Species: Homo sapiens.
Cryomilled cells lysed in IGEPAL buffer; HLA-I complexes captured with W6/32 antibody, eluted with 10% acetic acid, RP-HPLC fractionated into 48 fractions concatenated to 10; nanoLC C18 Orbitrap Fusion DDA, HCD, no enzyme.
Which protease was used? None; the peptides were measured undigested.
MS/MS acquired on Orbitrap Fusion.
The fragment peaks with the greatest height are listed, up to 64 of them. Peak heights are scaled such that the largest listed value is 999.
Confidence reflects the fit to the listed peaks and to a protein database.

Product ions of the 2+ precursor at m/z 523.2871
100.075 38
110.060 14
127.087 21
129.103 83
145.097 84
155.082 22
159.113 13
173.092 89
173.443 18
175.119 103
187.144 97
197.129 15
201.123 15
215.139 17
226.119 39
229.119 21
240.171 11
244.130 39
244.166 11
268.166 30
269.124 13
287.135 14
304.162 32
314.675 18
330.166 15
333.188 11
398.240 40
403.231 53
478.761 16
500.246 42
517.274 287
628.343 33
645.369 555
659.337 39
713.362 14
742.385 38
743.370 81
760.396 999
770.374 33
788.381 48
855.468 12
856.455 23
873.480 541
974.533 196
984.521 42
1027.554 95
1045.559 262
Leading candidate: ATIDKNVER
Probability: 0.99
Modifications: none
Chemical formula: C43H76N14O16
Calculated monoisotopic mass: 1044.5564 Da
Precursor mass error: +3.1 ppm
Bonds covered: 8 of 8
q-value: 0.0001
Protein: Rho guanine nucleotide exchange factor 26 (ARHGEF26, Q96DR7)
Protein's organism: Homo sapiens
Order not fixed by the main ion series: none
Peak annotations: 145.097 a2; 155.082 b2-H2O; 173.092 b2; 175.119 y1; 187.144 int. TI-CO; 197.129 int. TI-H2O; 201.123 int. ID-CO; 215.139 int. TI; 229.119 int. ID; 244.130 int. DK; 268.166 b3-H2O; 287.135 y2-NH3; 304.162 y2; 314.675 y5-NH3^2; 330.166 int. TID; 403.231 y3; 478.761 y8-H2O^2; 500.246 y4-NH3; 517.274 y4; 628.343 y5-NH3; 645.369 y5; 742.385 y6-H2O; 743.370 y6-NH3; 760.396 y6; 855.468 y7-H2O; 856.455 y7-NH3; 873.480 y7; 974.533 y8; 1045.559 precursor